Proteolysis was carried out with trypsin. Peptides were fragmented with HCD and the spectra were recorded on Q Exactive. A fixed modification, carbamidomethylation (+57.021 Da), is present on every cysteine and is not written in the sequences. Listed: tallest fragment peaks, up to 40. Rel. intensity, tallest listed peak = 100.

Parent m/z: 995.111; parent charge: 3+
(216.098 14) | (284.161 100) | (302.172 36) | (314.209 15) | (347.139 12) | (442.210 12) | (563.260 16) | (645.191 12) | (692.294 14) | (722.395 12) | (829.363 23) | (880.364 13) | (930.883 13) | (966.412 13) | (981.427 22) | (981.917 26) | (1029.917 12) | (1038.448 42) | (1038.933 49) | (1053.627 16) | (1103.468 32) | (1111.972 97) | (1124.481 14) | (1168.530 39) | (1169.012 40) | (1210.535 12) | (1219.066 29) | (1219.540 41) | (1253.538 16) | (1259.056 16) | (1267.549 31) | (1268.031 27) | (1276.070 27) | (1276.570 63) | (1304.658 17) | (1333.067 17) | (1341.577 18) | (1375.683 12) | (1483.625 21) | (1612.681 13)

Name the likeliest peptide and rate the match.
  STLMNTLFNTTFETEEASHHEECVR | very strong, 99%

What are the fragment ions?
* 216.10 = int. NT
* 284.16 = b3-H2O
* 302.17 = b3
* 347.14 = int. MNT
* 563.26 = y4
* 692.29 = y5
* 829.36 = y6
* 880.36 = y14^2
* 930.88 = y15^2
* 966.41 = y7
* 981.43 = y16^2
* 1029.92 = y17-NH3^2
* 1038.45 = y17^2
* 1103.47 = y18-NH3^2
* 1111.97 = y18^2
* 1124.48 = y9
* 1168.53 = y19^2
* 1210.54 = y20-NH3^2
* 1253.54 = y10
* 1267.55 = y21-NH3^2
* 1276.07 = y21^2
* 1276.57 = y21^2 M+1
* 1333.07 = y22-NH3^2
* 1341.58 = y22^2
* 1483.63 = y12
* 1612.68 = y13

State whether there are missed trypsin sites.
None.

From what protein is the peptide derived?
Septin-8 (Septin8, Q8CHH9), residues 58 to 82.

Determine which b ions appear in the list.
b3.

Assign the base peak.
The peak at m/z 284.161 is the ion b3-H2O, which here means the first 3 residues (STL), charge 1+ after loss of water.